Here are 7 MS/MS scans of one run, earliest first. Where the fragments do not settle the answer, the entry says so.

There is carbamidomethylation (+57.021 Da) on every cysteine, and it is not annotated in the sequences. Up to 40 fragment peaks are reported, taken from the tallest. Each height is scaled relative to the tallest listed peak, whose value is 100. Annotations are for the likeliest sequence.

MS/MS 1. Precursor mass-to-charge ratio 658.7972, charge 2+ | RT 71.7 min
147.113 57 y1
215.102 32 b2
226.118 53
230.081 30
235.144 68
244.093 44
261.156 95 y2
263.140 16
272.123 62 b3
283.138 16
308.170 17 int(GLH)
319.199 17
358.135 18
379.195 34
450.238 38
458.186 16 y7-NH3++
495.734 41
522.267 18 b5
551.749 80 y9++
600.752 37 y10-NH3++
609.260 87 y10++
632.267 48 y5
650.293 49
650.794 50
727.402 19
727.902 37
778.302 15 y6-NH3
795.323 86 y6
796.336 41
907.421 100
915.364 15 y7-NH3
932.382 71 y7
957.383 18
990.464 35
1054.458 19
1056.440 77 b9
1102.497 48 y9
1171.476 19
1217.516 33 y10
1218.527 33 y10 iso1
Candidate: VDGLHYFSDNK, carrying a sodium ion in place of a proton (+21.982 Da) at an undetermined site (prob. 90%)

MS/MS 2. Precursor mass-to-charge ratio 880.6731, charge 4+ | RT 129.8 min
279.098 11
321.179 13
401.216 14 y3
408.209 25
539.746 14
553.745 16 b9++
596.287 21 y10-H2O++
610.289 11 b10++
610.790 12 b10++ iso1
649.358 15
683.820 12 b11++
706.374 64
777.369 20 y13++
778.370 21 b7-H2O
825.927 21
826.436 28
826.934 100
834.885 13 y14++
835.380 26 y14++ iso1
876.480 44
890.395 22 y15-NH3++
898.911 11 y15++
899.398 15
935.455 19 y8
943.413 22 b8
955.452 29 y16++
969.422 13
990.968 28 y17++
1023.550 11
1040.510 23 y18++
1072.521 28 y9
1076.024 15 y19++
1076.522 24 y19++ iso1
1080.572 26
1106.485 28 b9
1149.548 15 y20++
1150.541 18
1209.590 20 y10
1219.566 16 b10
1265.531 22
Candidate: ETLDHSIM[+15.9949]YIFAVALQDGTWHHVNSYAPER as its M+3 isotope (prob. 90%)
Calculated monoisotopic mass: 3515.6568 Da; Intensity explained: 51%; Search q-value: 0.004

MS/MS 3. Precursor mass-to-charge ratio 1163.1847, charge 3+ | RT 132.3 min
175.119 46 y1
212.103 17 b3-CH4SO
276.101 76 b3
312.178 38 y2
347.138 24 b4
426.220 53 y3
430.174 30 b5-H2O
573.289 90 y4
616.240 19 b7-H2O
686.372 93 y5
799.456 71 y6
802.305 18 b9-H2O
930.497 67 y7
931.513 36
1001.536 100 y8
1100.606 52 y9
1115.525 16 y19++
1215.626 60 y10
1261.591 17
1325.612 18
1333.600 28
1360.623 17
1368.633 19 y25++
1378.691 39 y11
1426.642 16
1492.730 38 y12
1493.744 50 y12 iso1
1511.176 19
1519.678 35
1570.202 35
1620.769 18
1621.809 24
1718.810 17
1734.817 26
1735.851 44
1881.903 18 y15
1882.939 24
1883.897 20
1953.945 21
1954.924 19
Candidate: AGM[+15.9949]ATGEDAGSSGFGGYAFNQNYDVAMLLFNHR as its M+3 isotope (prob. 80%); else AGM[+15.9949]ATGEDAGSSGFGGYAFN[+0.9840]QNYDVAMLLFNHR as its M+2 isotope (prob. 15%)
Deamidation and a 13C precursor both add about 1 Da.

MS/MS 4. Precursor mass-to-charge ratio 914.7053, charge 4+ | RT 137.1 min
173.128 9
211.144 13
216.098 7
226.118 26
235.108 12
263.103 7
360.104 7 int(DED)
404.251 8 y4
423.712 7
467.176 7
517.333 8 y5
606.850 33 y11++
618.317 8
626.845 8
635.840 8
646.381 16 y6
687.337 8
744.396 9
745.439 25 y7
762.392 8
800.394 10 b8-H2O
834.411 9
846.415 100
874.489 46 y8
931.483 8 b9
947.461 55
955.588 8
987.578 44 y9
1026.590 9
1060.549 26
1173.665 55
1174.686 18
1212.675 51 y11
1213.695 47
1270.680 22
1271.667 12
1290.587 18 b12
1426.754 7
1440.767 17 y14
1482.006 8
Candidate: LTVQM[+15.9949]AGTIDEDVDFSQFSLGGNPQIEVELSGLK as its M+2 isotope (prob. 90%)
Calculated monoisotopic mass: 3652.7818 Da; Intensity explained: 36%; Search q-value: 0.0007

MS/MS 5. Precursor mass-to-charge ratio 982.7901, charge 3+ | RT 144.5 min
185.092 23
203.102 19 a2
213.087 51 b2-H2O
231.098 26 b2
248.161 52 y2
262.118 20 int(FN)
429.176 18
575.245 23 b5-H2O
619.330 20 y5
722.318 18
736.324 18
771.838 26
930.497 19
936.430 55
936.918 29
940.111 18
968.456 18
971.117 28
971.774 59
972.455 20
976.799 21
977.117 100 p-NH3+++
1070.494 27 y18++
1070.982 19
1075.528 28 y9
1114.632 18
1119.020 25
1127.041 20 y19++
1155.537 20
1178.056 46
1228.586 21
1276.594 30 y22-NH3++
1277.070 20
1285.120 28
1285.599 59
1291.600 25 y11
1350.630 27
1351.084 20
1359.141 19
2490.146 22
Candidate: ETFNTTIQELQQALTDAQQELEETK with a calcium ion in place of two protons (+37.947 Da); the site is not settled (prob. 40%)

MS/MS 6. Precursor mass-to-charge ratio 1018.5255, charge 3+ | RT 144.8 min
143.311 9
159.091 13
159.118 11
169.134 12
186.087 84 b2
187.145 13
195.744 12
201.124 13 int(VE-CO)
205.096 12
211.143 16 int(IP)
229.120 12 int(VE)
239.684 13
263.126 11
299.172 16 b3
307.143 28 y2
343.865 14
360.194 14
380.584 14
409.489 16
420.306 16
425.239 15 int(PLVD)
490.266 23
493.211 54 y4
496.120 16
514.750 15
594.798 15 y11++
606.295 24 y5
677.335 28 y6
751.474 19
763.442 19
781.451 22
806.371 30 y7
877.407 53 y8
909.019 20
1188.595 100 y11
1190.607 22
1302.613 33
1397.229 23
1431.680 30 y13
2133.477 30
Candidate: ANIPLVDALTAVSEQVENPTLAEALADCK as its M+1 isotope (prob. 90%)
Calculated monoisotopic mass: 3051.5434 Da; Intensity explained: 55%; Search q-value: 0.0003

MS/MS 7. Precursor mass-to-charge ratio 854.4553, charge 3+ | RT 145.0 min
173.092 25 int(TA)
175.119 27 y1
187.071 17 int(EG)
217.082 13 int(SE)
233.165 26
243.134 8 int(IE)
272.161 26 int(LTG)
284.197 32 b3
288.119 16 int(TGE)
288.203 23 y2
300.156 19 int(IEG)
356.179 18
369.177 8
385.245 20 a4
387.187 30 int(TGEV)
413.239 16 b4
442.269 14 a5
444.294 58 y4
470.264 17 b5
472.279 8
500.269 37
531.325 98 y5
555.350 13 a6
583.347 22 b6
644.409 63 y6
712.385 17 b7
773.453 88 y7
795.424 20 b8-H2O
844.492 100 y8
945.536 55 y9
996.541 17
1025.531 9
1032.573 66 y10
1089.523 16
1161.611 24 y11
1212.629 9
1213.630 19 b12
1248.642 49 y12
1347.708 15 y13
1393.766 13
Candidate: GLIEGLETLTGEVSESTAEISGVIR as its M+1 isotope (prob. 99%)
Calculated monoisotopic mass: 2559.3279 Da; Intensity explained: 86%; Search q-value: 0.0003

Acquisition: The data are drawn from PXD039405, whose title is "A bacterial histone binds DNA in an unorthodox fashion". The sample: organism: Bdellovibrio bacteriovorus; material: cells; extract: whole cell extract; method: Q Exactive, HCD, 120 min gradient. Digestion enzyme: trypsin. Precursors were fragmented using HCD.